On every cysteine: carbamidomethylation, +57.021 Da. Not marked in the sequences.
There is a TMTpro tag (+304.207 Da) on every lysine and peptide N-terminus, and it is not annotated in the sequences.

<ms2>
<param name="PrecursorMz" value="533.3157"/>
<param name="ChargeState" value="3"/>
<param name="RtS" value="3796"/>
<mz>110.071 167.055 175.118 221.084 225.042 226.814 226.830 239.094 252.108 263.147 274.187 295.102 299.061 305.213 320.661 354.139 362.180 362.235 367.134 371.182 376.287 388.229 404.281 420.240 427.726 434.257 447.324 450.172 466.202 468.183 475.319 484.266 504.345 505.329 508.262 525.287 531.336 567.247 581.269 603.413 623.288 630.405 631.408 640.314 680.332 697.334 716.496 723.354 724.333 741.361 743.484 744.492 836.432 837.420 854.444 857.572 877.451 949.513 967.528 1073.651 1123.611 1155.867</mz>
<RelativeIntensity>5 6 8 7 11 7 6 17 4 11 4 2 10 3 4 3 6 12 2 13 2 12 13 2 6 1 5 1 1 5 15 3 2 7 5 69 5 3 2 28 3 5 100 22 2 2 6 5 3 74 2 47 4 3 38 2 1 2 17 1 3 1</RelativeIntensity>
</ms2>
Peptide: GLGVLITDHNVR - 0.80; else GIGVLITDHNVR - 0.15
I/L variants: identical fragment masses.
Ion assignments, taking the likeliest candidate: 110.071 -> Imm-H | 175.118 -> y1 | 252.108 -> HN internal | 263.147 -> y4^2 | 274.187 -> y2 | 305.213 -> intact tag | 320.661 -> y5^2 | 354.139 -> TDH internal | 362.180 -> y6-H2O^2 | 362.235 -> b1 | 367.134 -> DHN internal | 371.182 -> y6^2 | 388.229 -> y3 | 427.726 -> y7^2 | 447.324 -> a2 | 466.202 -> DHNV internal | 468.183 -> TDHN internal | 475.319 -> b2 | 484.266 -> y8^2 | 504.345 -> a3 | 508.262 -> y4-NH3 | 525.287 -> y4 | 603.413 -> a4 | 623.288 -> y5-NH3 | 631.408 -> b4 | 640.314 -> y5 | 716.496 -> a5 | 723.354 -> y6-H2O | 724.333 -> y6-NH3 | 741.361 -> y6 | 744.492 -> b5 | 836.432 -> y7-H2O | 837.420 -> y7-NH3 | 854.444 -> y7 | 857.572 -> b6 | 949.513 -> y8-H2O | 967.528 -> y8 | 1073.651 -> b8 | 1123.611 -> y10

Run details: Sampled organism(s): Bdellovibrio bacteriovorus HD100. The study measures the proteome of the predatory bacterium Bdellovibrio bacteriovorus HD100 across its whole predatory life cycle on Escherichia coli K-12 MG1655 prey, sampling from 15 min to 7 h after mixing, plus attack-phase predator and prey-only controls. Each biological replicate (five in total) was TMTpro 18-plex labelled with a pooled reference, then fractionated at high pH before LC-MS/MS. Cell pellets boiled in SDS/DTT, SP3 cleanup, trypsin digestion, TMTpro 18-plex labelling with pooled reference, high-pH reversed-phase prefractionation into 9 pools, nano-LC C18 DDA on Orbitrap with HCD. Recorded for this sample: strain: HD100 and K-12 MG1655; material: cell pellet; genotype: wild type; medium: Ca/HEPES buffer. Digestion protease: trypsin. Instrument | Orbitrap Fusion Lumos.